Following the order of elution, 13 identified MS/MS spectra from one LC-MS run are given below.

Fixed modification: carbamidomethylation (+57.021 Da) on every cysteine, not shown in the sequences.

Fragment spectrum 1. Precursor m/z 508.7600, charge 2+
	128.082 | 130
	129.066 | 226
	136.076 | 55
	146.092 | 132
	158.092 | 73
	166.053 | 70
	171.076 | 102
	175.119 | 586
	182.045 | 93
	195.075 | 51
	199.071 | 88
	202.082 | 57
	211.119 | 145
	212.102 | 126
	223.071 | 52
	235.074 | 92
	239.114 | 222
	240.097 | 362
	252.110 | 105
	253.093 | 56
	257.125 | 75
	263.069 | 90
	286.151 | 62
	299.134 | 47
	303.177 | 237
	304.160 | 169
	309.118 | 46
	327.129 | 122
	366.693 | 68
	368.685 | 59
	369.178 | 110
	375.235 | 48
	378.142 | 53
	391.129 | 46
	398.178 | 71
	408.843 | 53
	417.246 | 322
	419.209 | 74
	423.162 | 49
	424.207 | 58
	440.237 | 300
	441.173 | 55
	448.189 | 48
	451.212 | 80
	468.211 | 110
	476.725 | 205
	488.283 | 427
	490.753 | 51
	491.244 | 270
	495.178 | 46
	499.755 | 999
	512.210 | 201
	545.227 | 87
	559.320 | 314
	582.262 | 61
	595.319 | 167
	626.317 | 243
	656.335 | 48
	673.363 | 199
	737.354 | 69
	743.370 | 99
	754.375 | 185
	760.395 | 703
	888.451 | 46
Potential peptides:
1) QQSNAALER, confident, 99%
Calculated monoisotopic mass: 1015.5047 Da; Bonds covered: 8 of 8
Explained peaks:
158.09 → y1-NH3
175.12 → y1
202.08 → int. SN
239.11 → b2-H2O
240.10 → b2-NH3
257.13 → b2
286.15 → y2-H2O
304.16 → y2
327.13 → b3-NH3
417.25 → y3
441.17 → b4-NH3
488.28 → y4
499.76 → precursor-H2O^2
512.21 → b5-NH3
559.32 → y5
582.26 → b6-H2O
656.34 → y6-NH3
673.36 → y6
743.37 → y7-NH3
760.40 → y7
888.45 → y8
Probably mixed in: DM[+15.9949]QWHQR, charge 2, m/z 508.72; its peaks: b2 263.07, y2 303.18, b3 391.13, y3 440.24, y4 626.32, y5 754.38

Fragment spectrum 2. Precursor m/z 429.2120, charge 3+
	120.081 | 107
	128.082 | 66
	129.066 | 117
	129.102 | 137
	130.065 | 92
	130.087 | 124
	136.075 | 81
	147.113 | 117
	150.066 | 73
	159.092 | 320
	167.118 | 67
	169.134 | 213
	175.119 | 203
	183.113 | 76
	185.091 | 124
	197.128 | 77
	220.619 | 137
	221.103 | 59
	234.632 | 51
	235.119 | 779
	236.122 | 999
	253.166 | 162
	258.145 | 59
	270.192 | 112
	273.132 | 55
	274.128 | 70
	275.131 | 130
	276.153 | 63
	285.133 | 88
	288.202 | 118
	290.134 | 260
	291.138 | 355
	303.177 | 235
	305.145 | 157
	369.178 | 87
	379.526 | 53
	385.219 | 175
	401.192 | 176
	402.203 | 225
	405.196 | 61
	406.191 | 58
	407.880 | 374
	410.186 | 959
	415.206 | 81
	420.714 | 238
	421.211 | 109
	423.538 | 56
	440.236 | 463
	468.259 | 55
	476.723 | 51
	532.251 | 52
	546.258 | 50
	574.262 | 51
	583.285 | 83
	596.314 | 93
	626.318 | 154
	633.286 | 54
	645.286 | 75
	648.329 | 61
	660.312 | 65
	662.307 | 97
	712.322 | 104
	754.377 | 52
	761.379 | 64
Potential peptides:
1) IRDM[+15.9949]QWHQR, confident, 99%
Calculated monoisotopic mass: 1284.6146 Da; Bonds covered: 7 of 8
Explained peaks:
159.09 → Imm-W
175.12 → y1
220.62 → y3^2
253.17 → b2-NH3
270.19 → b2
303.18 → y2
305.15 → y4-NH3^2
369.18 → y5-NH3^2
385.22 → b3
407.88 → precursor-CH4SO^3
423.54 → precursor-NH3^3
440.24 → y3
468.26 → b4-CH4SO
532.25 → b4
596.31 → b5-CH4SO
626.32 → y4
660.31 → b5
754.38 → y5

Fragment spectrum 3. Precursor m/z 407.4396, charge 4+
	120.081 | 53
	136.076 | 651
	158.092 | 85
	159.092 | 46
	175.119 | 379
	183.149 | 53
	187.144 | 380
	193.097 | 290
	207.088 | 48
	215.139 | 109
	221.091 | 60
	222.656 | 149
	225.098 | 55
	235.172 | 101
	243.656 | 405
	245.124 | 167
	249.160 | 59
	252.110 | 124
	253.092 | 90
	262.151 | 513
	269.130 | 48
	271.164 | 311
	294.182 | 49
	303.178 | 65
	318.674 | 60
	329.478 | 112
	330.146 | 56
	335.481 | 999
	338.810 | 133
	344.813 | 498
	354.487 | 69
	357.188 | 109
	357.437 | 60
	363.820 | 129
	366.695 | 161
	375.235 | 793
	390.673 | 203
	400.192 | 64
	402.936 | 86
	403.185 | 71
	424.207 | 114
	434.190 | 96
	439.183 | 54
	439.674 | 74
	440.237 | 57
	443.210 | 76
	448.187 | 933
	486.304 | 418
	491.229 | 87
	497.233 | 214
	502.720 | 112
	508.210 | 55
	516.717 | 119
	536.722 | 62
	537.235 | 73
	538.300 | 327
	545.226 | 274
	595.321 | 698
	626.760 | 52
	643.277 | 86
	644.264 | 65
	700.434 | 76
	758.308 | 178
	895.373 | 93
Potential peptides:
1) HNERQDDHGYISR, confident, 99%
Calculated monoisotopic mass: 1625.7295 Da; Bonds covered: 10 of 12
Explained peaks:
136.08 → Imm-Y
158.09 → y1-NH3
175.12 → y1
193.10 → int. GY-CO
221.09 → int. GY
225.10 → int. DH-CO
245.12 → y2-NH3
252.11 → b2
253.09 → int. DH
262.15 → y2
269.13 → b4^2
344.81 → b8^3
363.82 → b9^3
366.70 → y6^2
375.24 → y3
390.67 → b6^2
400.19 → int. NER
402.94 → precursor-H2O^4
403.19 → precursor-NH3^4
424.21 → y7^2
439.18 → b7-H2O^2
439.67 → b7-NH3^2
448.19 → b7^2
497.23 → y12^3
516.72 → b8^2
537.24 → y9-NH3^2
538.30 → y4
545.23 → b9^2
595.32 → y5
626.76 → b10^2
895.37 → b7

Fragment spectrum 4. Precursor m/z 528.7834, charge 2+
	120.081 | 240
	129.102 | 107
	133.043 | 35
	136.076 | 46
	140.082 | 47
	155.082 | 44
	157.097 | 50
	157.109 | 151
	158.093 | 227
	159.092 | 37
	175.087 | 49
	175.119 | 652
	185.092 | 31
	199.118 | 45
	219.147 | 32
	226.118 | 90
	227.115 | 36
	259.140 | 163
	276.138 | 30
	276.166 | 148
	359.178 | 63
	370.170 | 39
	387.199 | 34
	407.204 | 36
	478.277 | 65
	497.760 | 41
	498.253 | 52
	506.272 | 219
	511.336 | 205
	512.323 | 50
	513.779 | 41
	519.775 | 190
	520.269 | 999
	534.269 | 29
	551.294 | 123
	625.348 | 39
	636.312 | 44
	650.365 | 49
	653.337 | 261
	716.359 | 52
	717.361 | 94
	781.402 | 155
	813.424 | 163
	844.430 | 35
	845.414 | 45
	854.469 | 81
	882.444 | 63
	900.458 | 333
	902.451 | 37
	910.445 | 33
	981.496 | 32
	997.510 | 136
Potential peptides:
1) RSYVFQTR, confident, 99%
Calculated monoisotopic mass: 1055.5512 Da; Bonds covered: 7 of 7
Explained peaks:
120.08 → Imm-F
136.08 → Imm-Y
157.11 → y1-H2O
158.09 → y1-NH3
175.12 → y1
227.12 → b2-NH3
259.14 → y2-NH3
276.17 → y2
387.20 → y3-NH3
407.20 → b3
478.28 → a4
506.27 → b4
519.78 → precursor-H2O^2
520.27 → precursor-NH3^2
534.27 → y4-NH3
551.29 → y4
625.35 → a5
636.31 → b5-NH3
650.37 → y5
653.34 → b5
781.40 → b6
813.42 → y6
882.44 → b7
900.46 → y7

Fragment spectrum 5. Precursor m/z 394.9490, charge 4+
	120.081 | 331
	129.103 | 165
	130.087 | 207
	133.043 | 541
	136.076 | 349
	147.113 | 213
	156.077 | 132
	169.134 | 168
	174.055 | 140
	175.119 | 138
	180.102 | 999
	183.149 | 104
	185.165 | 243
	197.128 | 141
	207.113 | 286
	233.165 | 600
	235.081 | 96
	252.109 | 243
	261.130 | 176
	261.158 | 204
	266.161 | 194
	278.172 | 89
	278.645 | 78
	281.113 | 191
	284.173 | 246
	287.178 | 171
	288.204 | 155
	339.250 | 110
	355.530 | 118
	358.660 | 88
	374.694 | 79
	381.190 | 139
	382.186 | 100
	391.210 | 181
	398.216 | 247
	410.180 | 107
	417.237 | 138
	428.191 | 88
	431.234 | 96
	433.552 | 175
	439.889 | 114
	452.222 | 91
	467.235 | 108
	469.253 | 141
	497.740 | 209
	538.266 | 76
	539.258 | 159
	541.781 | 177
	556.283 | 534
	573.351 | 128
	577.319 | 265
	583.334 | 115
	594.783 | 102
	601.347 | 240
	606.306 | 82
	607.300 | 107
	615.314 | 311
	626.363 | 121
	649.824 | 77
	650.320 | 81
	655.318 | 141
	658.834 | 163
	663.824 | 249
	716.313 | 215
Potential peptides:
1) LM[+15.9949]SFRPICSANHK, confident, 99%
Calculated monoisotopic mass: 1575.7650 Da; Bonds covered: 10 of 12
Explained peaks:
120.08 → Imm-F
129.10 → y1-H2O
130.09 → y1-NH3
133.04 → Imm-C(cam)
147.11 → y1
197.13 → b2-CH4SO
261.13 → b2
266.16 → y2-H2O
278.65 → y5^2
284.17 → y2
358.66 → y6^2
374.69 → b6^2
381.19 → y3-NH3
391.21 → int. SFR
398.22 → y3
410.18 → int. SANH
431.23 → b7^2
452.22 → y4-NH3
469.25 → y4
538.27 → y5-H2O
539.26 → y5-NH3
541.78 → y9^2
556.28 → y5
606.31 → y10-H2O^2
615.31 → y10^2
649.82 → y11-H2O^2
650.32 → y11-NH3^2
658.83 → y11^2
716.31 → y6

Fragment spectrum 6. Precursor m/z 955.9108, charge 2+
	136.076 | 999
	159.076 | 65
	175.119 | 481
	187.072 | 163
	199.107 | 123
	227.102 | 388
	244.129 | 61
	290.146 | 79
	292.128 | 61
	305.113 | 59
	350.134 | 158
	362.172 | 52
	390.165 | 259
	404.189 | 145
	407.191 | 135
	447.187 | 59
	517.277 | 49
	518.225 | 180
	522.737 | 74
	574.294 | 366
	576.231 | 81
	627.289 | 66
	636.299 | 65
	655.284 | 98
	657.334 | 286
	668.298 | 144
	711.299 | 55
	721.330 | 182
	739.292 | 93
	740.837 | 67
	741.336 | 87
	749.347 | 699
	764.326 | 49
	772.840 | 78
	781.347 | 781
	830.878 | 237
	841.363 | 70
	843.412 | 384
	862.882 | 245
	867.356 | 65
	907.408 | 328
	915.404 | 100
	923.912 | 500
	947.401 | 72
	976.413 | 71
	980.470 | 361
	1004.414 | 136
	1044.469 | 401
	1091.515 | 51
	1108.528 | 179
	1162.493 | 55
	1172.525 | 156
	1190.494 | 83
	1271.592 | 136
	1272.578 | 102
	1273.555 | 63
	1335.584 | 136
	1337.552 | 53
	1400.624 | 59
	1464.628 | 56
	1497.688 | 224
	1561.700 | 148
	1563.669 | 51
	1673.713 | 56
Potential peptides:
1) GEYPEYQHWM[+15.9949]GLNDR, confident, 99%
Calculated monoisotopic mass: 1909.8053 Da; Bonds covered: 13 of 14
Explained peaks:
136.08 → Imm-Y
159.08 → a2
175.12 → y1
187.07 → b2
199.11 → int. PE-CO
227.10 → int. PE
290.15 → y2
292.13 → int. YQ
350.13 → b3
390.17 → int. EYP
404.19 → y3
447.19 → b4
517.28 → y4
518.23 → int. PEYQ
522.74 → y8^2
574.29 → y5
576.23 → b5
636.30 → y10-CH4SO^2
655.28 → int. PEYQH
657.33 → y6-CH4SO
668.30 → y10^2
711.30 → a6
721.33 → y6
739.29 → b6
749.35 → y12-CH4SO^2
772.84 → y12-NH3^2
781.35 → y12^2
830.88 → y13-CH4SO^2
841.36 → int. PEYQHW
843.41 → y7-CH4SO
862.88 → y13^2
867.36 → b7
907.41 → y7
923.91 → precursor-CH4SO^2
947.40 → precursor-NH3^2
976.41 → a8
980.47 → y8-CH4SO
1004.41 → b8
1044.47 → y8
1108.53 → y9-CH4SO
1162.49 → a9
1172.53 → y9
1190.49 → b9
1271.59 → y10-CH4SO
1335.58 → y10
1464.63 → y11
1497.69 → y12-CH4SO

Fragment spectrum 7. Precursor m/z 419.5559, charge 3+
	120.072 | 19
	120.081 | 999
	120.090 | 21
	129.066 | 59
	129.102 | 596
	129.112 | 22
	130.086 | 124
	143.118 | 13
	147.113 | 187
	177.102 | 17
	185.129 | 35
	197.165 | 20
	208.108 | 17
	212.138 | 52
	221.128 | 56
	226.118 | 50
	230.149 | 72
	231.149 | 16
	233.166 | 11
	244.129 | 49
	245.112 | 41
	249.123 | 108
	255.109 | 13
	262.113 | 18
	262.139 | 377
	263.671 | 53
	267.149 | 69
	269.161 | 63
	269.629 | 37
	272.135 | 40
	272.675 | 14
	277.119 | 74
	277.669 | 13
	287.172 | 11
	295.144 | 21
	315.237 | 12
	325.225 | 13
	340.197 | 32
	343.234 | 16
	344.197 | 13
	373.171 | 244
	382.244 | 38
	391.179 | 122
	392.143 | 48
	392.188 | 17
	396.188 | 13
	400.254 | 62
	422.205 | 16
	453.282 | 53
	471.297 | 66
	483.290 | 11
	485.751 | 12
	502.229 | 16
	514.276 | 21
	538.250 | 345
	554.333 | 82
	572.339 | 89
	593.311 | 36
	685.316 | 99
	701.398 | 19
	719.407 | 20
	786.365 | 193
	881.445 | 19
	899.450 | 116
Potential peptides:
1) AGTKITFFEDK, confident, 99%
Calculated monoisotopic mass: 1255.6449 Da; Bonds covered: 10 of 10
Explained peaks:
120.08 → Imm-F
129.07 → b2
129.10 → y1-H2O
130.09 → y1-NH3
147.11 → y1
212.14 → int. TK-H2O
221.13 → int. TF-CO
230.15 → int. TK
244.13 → y2-H2O
245.11 → y2-NH3
249.12 → int. TF
262.14 → y2
267.15 → int. FF-CO
269.16 → int. GTK-H2O
269.63 → y4^2
277.12 → int. FE
277.67 → b6-H2O^2
287.17 → int. GTK
295.14 → int. FF
325.23 → int. TKI-H2O
340.20 → b4-H2O
343.23 → int. TKI
373.17 → y3-H2O
391.18 → y3
392.14 → int. FED
400.25 → int. GTKI
453.28 → b5-H2O
471.30 → b5
514.28 → y8^2
538.25 → y4
554.33 → b6-H2O
572.34 → b6
593.31 → y10^2
685.32 → y5
701.40 → b7-H2O
719.41 → b7
786.37 → y6
881.45 → y7-H2O
899.45 → y7

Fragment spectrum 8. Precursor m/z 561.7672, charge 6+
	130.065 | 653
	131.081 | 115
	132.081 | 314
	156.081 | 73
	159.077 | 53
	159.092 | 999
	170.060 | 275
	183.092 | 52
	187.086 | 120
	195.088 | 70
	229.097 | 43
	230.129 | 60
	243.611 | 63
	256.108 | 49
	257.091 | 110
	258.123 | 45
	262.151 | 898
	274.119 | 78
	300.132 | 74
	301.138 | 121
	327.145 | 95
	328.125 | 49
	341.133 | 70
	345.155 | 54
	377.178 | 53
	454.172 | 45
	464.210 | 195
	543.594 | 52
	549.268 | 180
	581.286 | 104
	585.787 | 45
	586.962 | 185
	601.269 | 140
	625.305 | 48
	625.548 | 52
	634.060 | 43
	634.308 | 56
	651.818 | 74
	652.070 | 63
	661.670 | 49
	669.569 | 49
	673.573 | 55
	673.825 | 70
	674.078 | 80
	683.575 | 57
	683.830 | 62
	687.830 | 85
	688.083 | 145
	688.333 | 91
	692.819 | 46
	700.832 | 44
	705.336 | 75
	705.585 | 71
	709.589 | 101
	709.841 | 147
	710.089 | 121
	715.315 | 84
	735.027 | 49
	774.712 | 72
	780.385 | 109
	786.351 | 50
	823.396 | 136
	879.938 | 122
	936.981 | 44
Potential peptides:
1) WSAWSGSAGHHSDQLLSFRPVLCANHSDSR, probable, 90%
Calculated monoisotopic mass: 3364.5544 Da; Bonds covered: 11 of 29
Explained peaks:
131.08 → int. SA-CO
159.08 → int. SA
159.09 → Imm-W
195.09 → int. GH
230.13 → int. AW-CO
256.11 → b2-H2O
258.12 → int. AW
262.15 → y2
274.12 → b2
301.14 → y5^2
327.15 → b3-H2O
345.16 → b3
377.18 → y3
454.17 → int. NHSD
464.21 → y4
549.27 → y14^3
586.96 → y15^3
601.27 → y5
715.32 → y6
780.39 → y20^3
786.35 → y7
823.40 → y14^2
879.94 → y15^2

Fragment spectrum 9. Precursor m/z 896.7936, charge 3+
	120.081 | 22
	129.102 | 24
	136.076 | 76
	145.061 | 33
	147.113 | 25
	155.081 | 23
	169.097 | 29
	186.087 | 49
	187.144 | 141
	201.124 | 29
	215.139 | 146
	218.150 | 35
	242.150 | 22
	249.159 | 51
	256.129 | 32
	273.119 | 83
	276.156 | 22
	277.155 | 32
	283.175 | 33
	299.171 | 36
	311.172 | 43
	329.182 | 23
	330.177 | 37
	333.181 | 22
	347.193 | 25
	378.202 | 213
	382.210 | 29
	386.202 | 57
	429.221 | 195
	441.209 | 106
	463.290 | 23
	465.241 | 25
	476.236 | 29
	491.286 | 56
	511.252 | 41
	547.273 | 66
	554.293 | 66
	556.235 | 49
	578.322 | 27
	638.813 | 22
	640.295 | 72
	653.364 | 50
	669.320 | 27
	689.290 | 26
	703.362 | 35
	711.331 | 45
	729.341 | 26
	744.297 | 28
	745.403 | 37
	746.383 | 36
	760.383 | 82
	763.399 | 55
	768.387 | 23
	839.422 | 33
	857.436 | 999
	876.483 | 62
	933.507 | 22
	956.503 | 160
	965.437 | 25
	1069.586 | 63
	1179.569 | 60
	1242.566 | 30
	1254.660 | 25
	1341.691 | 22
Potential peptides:
1) TIYISGQLGMDPASGQLVPGGVAEEAK, confident, 99%
Calculated monoisotopic mass: 2687.3476 Da; Bonds covered: 20 of 26
Explained peaks:
129.10 → y1-H2O
136.08 → Imm-Y
145.06 → int. SG
147.11 → y1
155.08 → int. PG
169.10 → int. PA
186.09 → int. GQ
187.14 → a2
201.12 → y2-NH3
215.14 → b2
218.15 → y2
242.15 → int. QL
249.16 → int. IY-CO
256.13 → int. PAS
273.12 → int. SGQ
277.16 → int. IY
299.17 → int. GQL
311.17 → int. VPGG
329.18 → y3-H2O
347.19 → y3
378.20 → b3
382.21 → int. PGGVA
386.20 → int. ISGQ
429.22 → y9^2
441.21 → int. PASGQ
463.29 → a4
476.24 → y4
491.29 → b4
511.25 → int. PGGVAE
547.27 → y5
554.29 → int. PASGQL
578.32 → b5
703.36 → y7
760.38 → y8
763.40 → b7
839.42 → y9-H2O
857.44 → y9
876.48 → b8
933.51 → b9
956.50 → y10
1069.59 → y11
1179.57 → b11
1254.66 → y13
1341.69 → y14

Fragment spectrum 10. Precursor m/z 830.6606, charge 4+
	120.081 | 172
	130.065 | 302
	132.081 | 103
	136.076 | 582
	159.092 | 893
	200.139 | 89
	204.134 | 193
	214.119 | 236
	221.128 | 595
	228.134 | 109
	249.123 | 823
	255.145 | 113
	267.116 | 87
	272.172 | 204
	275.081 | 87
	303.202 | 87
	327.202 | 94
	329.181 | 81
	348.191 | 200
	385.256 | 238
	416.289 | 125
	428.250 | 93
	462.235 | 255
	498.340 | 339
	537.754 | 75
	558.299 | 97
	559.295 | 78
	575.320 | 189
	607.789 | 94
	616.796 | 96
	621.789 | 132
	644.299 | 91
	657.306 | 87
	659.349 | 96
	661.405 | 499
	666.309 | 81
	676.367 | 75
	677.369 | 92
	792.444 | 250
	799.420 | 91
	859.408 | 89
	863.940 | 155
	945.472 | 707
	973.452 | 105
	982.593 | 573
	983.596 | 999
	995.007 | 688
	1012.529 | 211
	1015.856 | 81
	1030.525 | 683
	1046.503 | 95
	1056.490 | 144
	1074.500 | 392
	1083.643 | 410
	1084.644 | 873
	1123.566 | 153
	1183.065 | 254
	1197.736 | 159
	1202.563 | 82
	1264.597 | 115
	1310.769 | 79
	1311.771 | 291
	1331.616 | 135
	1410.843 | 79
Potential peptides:
1) CNSIRVEGGTWAVYERPNFAGYMYILPR, confident, 99%
Calculated monoisotopic mass: 3318.6067 Da; Bonds covered: 16 of 27
Explained peaks:
120.08 → Imm-F
136.08 → Imm-Y
159.09 → Imm-W
255.15 → y2-NH3
272.17 → y2
275.08 → b2
385.26 → y3
498.34 → y4
537.75 → b10^2
621.79 → b11-H2O^2
657.31 → b12-H2O^2
661.41 → y5
666.31 → b12^2
792.44 → y6
799.42 → y13^2
859.41 → b7
863.94 → y14^2
945.47 → y15^2
973.45 → b9
995.01 → y16^2
1012.53 → y8
1015.86 → y26^3
1030.53 → y17^2
1046.50 → a10
1056.49 → b10-H2O
1074.50 → b10
1123.57 → y18^2
1183.07 → b21^2
1264.60 → b22^2
1331.62 → b12
Probably mixed in: TFVNITPAEVGILVGK, charge 2, m/z 829.48; its peaks: y2 204.13, b2 249.12, y3 303.20, b3 348.19, y4 416.29, b4 462.24, b5 575.32, b6 676.37, y10 982.59, y11 1083.64, y13 1310.77

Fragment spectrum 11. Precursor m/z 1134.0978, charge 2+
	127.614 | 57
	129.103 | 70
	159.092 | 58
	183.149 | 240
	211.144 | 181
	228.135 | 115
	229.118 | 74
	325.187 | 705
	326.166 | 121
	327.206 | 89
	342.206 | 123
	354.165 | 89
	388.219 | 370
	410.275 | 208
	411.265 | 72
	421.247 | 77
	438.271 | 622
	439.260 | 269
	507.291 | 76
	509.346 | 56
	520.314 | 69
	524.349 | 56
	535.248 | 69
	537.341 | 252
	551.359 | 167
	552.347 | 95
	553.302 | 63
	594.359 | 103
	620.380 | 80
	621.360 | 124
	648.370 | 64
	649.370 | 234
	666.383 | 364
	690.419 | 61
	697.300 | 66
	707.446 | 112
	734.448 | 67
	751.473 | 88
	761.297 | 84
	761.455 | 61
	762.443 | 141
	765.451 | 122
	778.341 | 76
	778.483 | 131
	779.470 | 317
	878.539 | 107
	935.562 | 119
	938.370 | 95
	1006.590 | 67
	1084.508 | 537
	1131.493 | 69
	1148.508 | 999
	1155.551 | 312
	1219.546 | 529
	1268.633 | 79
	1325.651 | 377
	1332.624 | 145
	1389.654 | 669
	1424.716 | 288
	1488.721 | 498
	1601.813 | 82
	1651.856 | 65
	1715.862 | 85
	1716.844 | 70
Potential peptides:
1) LDLPINIVGLAPLCENM[+15.9949]PSGK, confident, 99%
Calculated monoisotopic mass: 2266.1701 Da; Bonds covered: 14 of 20
Explained peaks:
129.10 → y1-H2O
183.15 → int. LP-CO
211.14 → int. LP
228.14 → int. IN
229.12 → b2
325.19 → int. PIN
342.21 → b3
388.22 → y4
421.25 → b4-H2O
438.27 → int. LPIN
439.26 → b4
524.35 → a5
535.25 → y5
537.34 → int. PINIV
552.35 → b5
594.36 → int. PINIVG
648.37 → b6-H2O
666.38 → b6
751.47 → a7
761.30 → int. PLCENM[+15.9949]
761.46 → b7-H2O
762.44 → b7-NH3
778.34 → y7
779.47 → b7
878.54 → b8
935.56 → b9
938.37 → y8
1084.51 → y10-CH4SO
1131.49 → y10-NH3
1148.51 → y10
1155.55 → y11-CH4SO
1219.55 → y11
1268.63 → y12-CH4SO
1325.65 → y13-CH4SO
1332.62 → y12
1389.65 → y13
1424.72 → y14-CH4SO
1488.72 → y14
1601.81 → y15
1651.86 → y16-CH4SO
1715.86 → y16

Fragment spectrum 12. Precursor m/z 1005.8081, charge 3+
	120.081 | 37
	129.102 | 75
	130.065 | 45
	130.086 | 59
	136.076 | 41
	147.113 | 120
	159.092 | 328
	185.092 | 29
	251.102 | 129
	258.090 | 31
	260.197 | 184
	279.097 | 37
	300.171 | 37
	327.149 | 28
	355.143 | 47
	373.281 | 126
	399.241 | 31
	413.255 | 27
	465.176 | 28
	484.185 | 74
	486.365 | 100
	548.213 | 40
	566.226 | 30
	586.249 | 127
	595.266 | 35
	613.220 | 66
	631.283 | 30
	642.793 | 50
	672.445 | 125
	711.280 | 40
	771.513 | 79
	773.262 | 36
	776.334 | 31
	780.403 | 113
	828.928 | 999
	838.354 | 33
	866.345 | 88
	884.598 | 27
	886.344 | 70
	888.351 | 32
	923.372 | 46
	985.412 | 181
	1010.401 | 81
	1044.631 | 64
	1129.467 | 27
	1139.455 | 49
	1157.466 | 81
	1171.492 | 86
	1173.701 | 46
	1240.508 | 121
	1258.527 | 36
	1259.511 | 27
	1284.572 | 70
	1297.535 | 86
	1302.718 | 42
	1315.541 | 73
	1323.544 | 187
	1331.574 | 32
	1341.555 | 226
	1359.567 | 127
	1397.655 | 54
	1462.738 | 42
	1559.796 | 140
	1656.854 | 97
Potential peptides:
1) DYWTYHGSFTTPPCEECIVWLLLK, confident, 99%
Calculated monoisotopic mass: 3014.3983 Da; Bonds covered: 20 of 23
Explained peaks:
120.08 → Imm-F
129.10 → y1-H2O
130.09 → y1-NH3
136.08 → Imm-Y
147.11 → y1
159.09 → Imm-W
251.10 → a2
258.09 → int. PC
260.20 → y2
279.10 → b2
300.17 → int. WL
355.14 → int. PPC
373.28 → y3
399.24 → int. IVW
413.26 → int. WLL
465.18 → b3
484.19 → int. PPCE
486.37 → y4
548.21 → b4-H2O
566.23 → b4
672.45 → y5
711.28 → b5-H2O
771.51 → y6
773.26 → int. PPCEEC
780.40 → y12^2
828.93 → y13^2
838.35 → a6
866.35 → b6
884.60 → y7
923.37 → b7
1010.40 → b8
1044.63 → y8
1139.46 → b9-H2O
1157.47 → b9
1240.51 → b10-H2O
1258.53 → b10
1302.72 → y10
1331.57 → a11
1341.56 → b11-H2O
1359.57 → b11
1462.74 → y11
1559.80 → y12
1656.85 → y13

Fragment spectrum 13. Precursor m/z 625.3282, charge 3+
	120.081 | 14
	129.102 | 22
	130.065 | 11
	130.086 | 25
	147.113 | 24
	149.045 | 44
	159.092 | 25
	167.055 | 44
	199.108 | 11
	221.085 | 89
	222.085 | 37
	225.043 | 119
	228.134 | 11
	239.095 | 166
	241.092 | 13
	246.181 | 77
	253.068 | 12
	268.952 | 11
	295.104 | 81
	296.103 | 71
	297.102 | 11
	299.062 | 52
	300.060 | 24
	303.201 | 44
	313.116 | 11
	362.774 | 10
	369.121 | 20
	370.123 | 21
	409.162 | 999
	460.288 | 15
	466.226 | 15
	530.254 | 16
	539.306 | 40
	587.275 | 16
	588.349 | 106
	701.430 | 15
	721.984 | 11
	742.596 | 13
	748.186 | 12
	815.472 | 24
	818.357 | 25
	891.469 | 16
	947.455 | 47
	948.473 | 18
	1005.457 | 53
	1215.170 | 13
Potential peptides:
1) HWHDIELQNLGAVVSR, probable, 90%
Calculated monoisotopic mass: 1872.9595 Da; Bonds covered: 6 of 15
Explained peaks:
159.09 → Imm-W
460.29 → y4
466.23 → b7^2
530.25 → b8^2
587.28 → b9^2
588.35 → y6
701.43 → y7
815.47 → y8
818.36 → b6

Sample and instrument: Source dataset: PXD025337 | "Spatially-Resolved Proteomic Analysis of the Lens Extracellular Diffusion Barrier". Organism of origin: Bos taurus. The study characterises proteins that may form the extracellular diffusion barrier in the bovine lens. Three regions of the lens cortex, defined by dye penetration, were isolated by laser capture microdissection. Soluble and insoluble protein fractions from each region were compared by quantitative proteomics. Sample conditions: material: lens cortex (laser capture microdissected). The enzyme used for digestion was trypsin. Fragmentation by HCD; spectra measured on Q Exactive Plus.